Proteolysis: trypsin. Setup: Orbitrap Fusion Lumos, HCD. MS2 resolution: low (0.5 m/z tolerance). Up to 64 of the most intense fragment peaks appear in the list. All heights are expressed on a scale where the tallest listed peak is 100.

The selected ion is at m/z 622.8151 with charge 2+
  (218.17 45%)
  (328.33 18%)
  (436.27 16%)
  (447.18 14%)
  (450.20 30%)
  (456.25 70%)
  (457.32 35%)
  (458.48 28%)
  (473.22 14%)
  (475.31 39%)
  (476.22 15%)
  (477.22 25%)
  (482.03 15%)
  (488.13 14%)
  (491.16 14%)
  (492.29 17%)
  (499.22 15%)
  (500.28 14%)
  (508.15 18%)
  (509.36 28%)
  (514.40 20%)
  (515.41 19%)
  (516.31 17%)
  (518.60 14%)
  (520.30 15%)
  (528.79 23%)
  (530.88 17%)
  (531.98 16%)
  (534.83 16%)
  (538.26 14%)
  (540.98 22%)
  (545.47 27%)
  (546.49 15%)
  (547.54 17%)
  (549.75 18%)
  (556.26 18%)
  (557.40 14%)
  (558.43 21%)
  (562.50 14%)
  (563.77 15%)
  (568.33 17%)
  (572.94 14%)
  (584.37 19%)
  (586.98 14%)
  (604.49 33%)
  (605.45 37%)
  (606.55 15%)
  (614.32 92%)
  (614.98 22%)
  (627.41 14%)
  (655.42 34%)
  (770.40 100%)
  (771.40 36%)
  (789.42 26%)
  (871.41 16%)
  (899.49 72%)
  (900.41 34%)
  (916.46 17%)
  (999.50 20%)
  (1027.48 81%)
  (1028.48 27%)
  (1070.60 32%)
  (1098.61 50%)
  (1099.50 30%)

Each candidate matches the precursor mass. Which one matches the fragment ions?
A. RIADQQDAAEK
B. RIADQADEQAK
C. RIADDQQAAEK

B, namely RIADQADEQAK.

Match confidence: 99%
Peak annotations:
218.17 y2
475.31 y4
789.42 y7
456.25 b4
584.37 b5
655.42 b6
770.40 b7
899.49 b8
1027.48 b9
1098.61 b10
627.41 a6
999.50 a9
328.33 y3-H2O or b6++
476.22 y4 13C
771.40 b7 13C
900.41 b8 13C
1028.48 b9 13C
1099.50 b10 13C